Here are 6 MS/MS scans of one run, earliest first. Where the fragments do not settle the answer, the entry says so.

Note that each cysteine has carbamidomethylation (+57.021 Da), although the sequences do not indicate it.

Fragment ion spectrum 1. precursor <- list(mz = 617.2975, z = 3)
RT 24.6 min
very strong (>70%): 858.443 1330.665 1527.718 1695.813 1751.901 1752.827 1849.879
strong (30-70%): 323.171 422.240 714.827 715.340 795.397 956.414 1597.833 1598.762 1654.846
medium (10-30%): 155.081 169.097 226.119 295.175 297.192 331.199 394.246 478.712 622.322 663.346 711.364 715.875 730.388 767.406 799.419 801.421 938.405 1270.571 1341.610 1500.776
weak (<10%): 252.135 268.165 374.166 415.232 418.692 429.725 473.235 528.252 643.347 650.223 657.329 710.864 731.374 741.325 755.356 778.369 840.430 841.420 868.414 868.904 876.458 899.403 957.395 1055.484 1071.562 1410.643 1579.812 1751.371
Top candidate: PGPAVSATNVGASSRS(+79.97)PSK [0.85] / PGPAVSATNVGASS(+79.97)RSPSK [0.10]
Chemical formula: C73H125N24O30P
Order taken from the database: T8-N9, A12-S13, S14-S16, P17-K19
Peak assignments, assuming the first: {"b2": 155.08, "int PA": 169.10, "int GPA": 226.12, "b3": 252.14, "int PAV": 268.17, "a4": 295.18, "b4": 323.17, "y3": 331.20, "int SATN": 374.17, "a5": 394.25, "b5": 422.24, "y9-98^2+": 429.73, "y9^2+": 478.71, "y10^2+": 528.25, "y13-98^2+": 622.32, "y6-98": 643.35, "b8-18": 663.35, "b16-98^2+": 711.36, "y14^2+": 714.83, "y7-98": 730.39, "y6": 741.33, "y15-18^2+": 755.36, "a9": 767.41, "b9-17": 778.37, "b9": 795.40, "y17-98^2+": 799.42, "y8-98": 801.42, "y9-98": 858.44, "y18-17^2+": 868.41, "b10-18": 876.46, "y8": 899.40, "y9-18": 938.41, "y9": 956.41, "y10": 1055.48, "y11-98": 1071.56, "y12": 1270.57, "y14-98": 1330.67, "y13": 1341.61, "y14-18": 1410.64, "y16-98": 1500.78, "y15": 1527.72, "y17-98": 1597.83, "y16": 1598.76, "y18-98": 1654.85, "y17": 1695.81, "y18": 1752.83, "precursor": 1849.88}

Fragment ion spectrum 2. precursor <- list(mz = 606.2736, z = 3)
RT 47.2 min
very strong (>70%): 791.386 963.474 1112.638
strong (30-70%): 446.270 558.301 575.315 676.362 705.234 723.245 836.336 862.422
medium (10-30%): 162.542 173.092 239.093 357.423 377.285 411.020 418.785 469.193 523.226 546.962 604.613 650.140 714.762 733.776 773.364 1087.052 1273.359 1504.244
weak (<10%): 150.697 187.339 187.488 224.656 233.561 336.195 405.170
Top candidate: RGS(+79.97)GDTSITADTEASIR [0.65] / RGSGDT(+79.97)SITADTEASIR [0.15] / RGSGDTS(+79.97)ITADTEASIR [0.05]
Peak assignments, assuming the first: {"int TA": 173.09, "y4": 446.27, "b9-18^2+": 469.19, "y5": 575.32, "y6": 676.36, "b7-18": 723.25, "y7": 791.39, "b8-18": 836.34, "y8": 862.42, "y9": 963.47}

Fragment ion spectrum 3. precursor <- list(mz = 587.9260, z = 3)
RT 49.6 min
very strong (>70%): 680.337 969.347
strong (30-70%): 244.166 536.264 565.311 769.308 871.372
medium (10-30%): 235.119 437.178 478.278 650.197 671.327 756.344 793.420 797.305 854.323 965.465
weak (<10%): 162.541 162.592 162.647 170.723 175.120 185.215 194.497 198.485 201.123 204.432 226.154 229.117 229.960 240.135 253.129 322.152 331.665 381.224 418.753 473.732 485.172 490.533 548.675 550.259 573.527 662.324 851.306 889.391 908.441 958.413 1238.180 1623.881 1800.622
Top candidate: YRS(+79.97)FYGDLDSPHPK [0.99]
Chemical formula: C77H109N20O26P
Order taken from the database: Y1-Y5, P13-K14
Peak assignments: {"int DL-28": 201.12, "y2-18": 226.15, "int DL": 229.12, "int PH": 235.12, "y2": 244.17, "int SPH": 322.15, "y6-18^2+": 331.67, "y3": 381.22, "int DSPH": 437.18, "y4": 478.28, "b7^2+": 485.17, "b4-98": 536.26, "y5": 565.31, "y6-18": 662.32, "y6": 680.34, "b6-98": 756.34, "a5": 769.31, "y7": 793.42, "b5": 797.31, "b6": 854.32, "b7-98": 871.37, "y8": 908.44, "y9": 965.47, "b7": 969.35}

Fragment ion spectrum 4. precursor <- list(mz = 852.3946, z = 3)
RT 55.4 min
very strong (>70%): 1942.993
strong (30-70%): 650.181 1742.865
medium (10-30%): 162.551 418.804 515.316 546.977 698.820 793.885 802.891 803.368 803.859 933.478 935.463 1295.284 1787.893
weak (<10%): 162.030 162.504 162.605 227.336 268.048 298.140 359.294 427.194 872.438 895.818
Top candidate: TS(+79.97)SQETVSM(+15.99)EGSRPAVPAEPGTLK [0.15] / TSS(+79.97)QETVSM(+15.99)EGSRPAVPAEPGTLK [0.15] / T(+79.97)SSQETVSM(+15.99)EGSRPAVPAEPGTLK [0.10] / TSSQETVSM(+15.99)EGS(+79.97)RPAVPAEPGTLK [0.05]
Peak assignments, assuming the first: {"int PAE": 298.14, "y5": 515.32, "y17": 1742.87, "y19": 1942.99}

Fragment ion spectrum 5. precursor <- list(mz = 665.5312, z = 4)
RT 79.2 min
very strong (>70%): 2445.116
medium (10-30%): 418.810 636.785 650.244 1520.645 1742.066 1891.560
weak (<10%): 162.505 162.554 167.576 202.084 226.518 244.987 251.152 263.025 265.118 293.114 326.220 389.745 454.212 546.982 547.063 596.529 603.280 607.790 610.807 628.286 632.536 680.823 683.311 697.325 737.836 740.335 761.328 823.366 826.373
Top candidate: EYLHS(+79.97)AGTIS(+79.97)PTSSLEEDKCFK [0.20] / EYLHSAGTIS(+79.97)PTSS(+79.97)LEEDKCFK [0.10] / EYLHSAGTIS(+79.97)PTS(+79.97)SLEEDKCFK [0.10] / EYLHS(+79.97)AGTISPTSS(+79.97)LEEDKCFK [0.10]
Peak assignments, assuming the first: {"a2": 265.12, "b2": 293.11, "y3": 454.21, "b6-98": 683.31, "y5": 697.33, "b7-98": 740.34, "y6": 826.37}

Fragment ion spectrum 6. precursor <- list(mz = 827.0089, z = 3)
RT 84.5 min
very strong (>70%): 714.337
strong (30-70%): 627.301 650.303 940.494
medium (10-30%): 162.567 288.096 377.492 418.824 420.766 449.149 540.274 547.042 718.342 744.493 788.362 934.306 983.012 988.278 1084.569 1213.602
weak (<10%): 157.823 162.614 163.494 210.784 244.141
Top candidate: RSS(+79.97)AGS(+79.97)LDSNMEGSIISSPHMR [0.55] / RS(+79.97)S(+79.97)AGSLDSNMEGSIISSPHMR [0.10] / RS(+79.97)SAGS(+79.97)LDSNMEGSIISSPHMR [0.10] / RSS(+79.97)AGSLDS(+79.97)NMEGSIISSPHMR [0.05]
Peak assignments, assuming the first: {"b2": 244.14, "y4": 540.27, "y5": 627.30, "y6": 714.34, "b8": 934.31, "y8": 940.49, "y10": 1084.57, "y11": 1213.60}

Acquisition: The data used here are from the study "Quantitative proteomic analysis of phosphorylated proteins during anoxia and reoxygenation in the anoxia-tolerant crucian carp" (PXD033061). Sample source (organism): Carassius carassius. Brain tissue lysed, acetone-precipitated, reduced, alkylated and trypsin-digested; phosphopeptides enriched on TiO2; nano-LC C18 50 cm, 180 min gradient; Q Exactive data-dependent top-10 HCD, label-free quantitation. Proteins were proteolysed with trypsin. Spectra were acquired on Q Exactive.